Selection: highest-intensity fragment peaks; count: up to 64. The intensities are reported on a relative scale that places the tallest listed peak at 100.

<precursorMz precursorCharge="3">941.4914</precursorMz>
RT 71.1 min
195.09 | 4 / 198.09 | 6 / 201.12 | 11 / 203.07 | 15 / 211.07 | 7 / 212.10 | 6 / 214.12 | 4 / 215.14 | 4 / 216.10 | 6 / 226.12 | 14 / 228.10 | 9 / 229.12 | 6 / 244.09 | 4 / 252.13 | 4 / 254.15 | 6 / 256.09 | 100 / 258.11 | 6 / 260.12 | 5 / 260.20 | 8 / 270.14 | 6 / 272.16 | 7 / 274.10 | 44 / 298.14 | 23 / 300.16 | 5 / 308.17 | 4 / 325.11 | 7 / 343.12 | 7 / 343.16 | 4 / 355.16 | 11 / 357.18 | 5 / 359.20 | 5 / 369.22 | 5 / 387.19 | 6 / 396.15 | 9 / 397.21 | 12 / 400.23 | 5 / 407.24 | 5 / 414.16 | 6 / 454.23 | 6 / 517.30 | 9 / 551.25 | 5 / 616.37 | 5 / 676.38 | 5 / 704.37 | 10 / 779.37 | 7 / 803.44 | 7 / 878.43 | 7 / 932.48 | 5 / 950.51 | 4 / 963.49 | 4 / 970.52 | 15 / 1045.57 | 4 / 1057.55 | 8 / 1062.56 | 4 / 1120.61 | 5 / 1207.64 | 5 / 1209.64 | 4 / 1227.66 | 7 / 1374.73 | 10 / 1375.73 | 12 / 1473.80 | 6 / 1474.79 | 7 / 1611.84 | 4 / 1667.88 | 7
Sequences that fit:
1. DSAISATPAEVLGHVFGLSPQEVNE[Methyl]LK: uncertain
Precursor neutral mass: 2821.452 Da
Peak annotations:
195.09 | 4 = GH internal / 198.09 | 6 = none / 201.12 | 11 = IS internal / 203.07 | 15 = b2 / 211.07 | 7 = none / 212.10 | 6 = none / 214.12 | 4 = VN internal / 215.14 | 4 = none / 216.10 | 6 = none / 226.12 | 14 = PQ internal / 228.10 | 9 = none / 229.12 | 6 = EV internal / 244.09 | 4 = none / 252.13 | 4 = ATP-H2O internal / 254.15 | 6 = SAI-H2O internal / 256.09 | 100 = b3-H2O / 258.11 | 6 = QE internal / 260.12 | 5 = SAT internal / 260.20 | 8 = y2 / 270.14 | 6 = ATP internal / 272.16 | 7 = SAI internal / 274.10 | 44 = b3 / 298.14 | 23 = PAE internal / 300.16 | 5 = AEV internal / 308.17 | 4 = LGH internal / 325.11 | 7 = none / 343.12 | 7 = none / 343.16 | 4 = EVN internal / 355.16 | 11 = PQE internal / 357.18 | 5 = QEV internal / 359.20 | 5 = none / 369.22 | 5 = none / 387.19 | 6 = b4 / 396.15 | 9 = none / 397.21 | 12 = PAEV internal / 400.23 | 5 = none / 407.24 | 5 = VLGH internal / 414.16 | 6 = none / 454.23 | 6 = PQEV internal / 517.30 | 9 = y4 / 551.25 | 5 = none / 616.37 | 5 = y5 / 676.38 | 5 = none / 704.37 | 10 = none / 779.37 | 7 = none / 803.44 | 7 = none / 878.43 | 7 = none / 932.48 | 5 = none / 950.51 | 4 = none / 963.49 | 4 = none / 970.52 | 15 = y8 / 1045.57 | 4 = none / 1057.55 | 8 = y9 / 1062.56 | 4 = none / 1120.61 | 5 = none / 1207.64 | 5 = none / 1209.64 | 4 = y11-H2O / 1227.66 | 7 = y11 / 1374.73 | 10 = y12 / 1375.73 | 12 = y12+i / 1473.80 | 6 = y13 / 1474.79 | 7 = y13+i / 1611.84 | 4 = none / 1667.88 | 7 = y15

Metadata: The protease used was trypsin. Note that fragmentation was by HCD.